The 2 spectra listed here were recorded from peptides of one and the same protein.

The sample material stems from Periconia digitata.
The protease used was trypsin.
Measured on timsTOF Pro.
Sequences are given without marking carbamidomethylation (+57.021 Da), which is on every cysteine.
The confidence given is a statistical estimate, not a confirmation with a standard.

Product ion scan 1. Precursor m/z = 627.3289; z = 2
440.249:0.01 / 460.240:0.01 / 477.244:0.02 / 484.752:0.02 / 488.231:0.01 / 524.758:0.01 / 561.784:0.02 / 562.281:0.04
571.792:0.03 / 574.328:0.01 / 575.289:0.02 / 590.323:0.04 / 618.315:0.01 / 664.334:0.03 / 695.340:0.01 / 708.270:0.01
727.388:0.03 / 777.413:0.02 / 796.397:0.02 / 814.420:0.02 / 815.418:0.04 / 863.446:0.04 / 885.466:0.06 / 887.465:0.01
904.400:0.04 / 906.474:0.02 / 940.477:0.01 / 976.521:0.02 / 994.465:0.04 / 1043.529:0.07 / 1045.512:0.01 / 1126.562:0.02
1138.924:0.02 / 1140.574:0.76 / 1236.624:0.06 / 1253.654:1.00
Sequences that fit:
* IPGTASHIQAMK, very strong, 99%
Ion assignments:
m/z 477.244: y(4)
m/z 590.323: y(5)
m/z 727.388: y(6)
m/z 814.420: y(7)
m/z 885.466: y(8)
m/z 1043.529: y(10)
m/z 1140.574: y(11)
m/z 440.249: b(5)
m/z 664.334: b(7)
m/z 777.413: b(8)
m/z 976.521: b(10)
m/z 796.397: y(7)-H2O
m/z 484.752: y(9)-H2O++
m/z 561.784: y(11)-H2O++
m/z 562.281: y(11)-NH3++
m/z 887.465: b(9)-H2O
m/z 1253.654: precursor

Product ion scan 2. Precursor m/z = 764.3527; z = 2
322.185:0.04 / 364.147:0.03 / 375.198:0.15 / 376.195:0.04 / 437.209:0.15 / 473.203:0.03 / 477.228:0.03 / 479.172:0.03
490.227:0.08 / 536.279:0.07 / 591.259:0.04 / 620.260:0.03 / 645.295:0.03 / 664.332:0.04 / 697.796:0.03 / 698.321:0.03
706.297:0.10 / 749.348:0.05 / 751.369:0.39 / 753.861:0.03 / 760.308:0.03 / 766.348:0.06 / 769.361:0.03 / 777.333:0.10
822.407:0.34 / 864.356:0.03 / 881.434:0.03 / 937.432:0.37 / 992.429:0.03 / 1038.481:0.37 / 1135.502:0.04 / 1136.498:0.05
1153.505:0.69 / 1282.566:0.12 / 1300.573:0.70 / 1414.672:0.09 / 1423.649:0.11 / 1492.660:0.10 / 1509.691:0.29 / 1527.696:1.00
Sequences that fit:
* NLFDTDASQVDFR, very strong, 99%
Ion assignments:
m/z 322.185: y(2)
m/z 437.209: y(3)
m/z 536.279: y(4)
m/z 664.332: y(5)
m/z 751.369: y(6)
m/z 822.407: y(7)
m/z 937.432: y(8)
m/z 1038.481: y(9)
m/z 1153.505: y(10)
m/z 1300.573: y(11)
m/z 375.198: b(3)
m/z 490.227: b(4)
m/z 706.297: b(6)
m/z 777.333: b(7)
m/z 992.429: b(9)
m/z 1135.502: y(10)-H2O
m/z 1282.566: y(11)-H2O
m/z 698.321: y(12)-H2O++
m/z 473.203: b(4)-NH3
m/z 760.308: b(7)-NH3
m/z 1527.696: precursor
m/z 364.147: int. FDT
m/z 477.228: int. LFDT
m/z 479.172: int. FDTD
m/z 1136.498: y(10)-H2O 13C

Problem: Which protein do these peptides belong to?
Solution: GTPase activating protein (PDIGIT_LOCUS8905, A0A9W4UI94).

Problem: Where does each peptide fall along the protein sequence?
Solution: IPGTASHIQAMK (541-552), NLFDTDASQVDFR (553-565).

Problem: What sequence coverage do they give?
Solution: 25 of 697 amino acid residues (4%).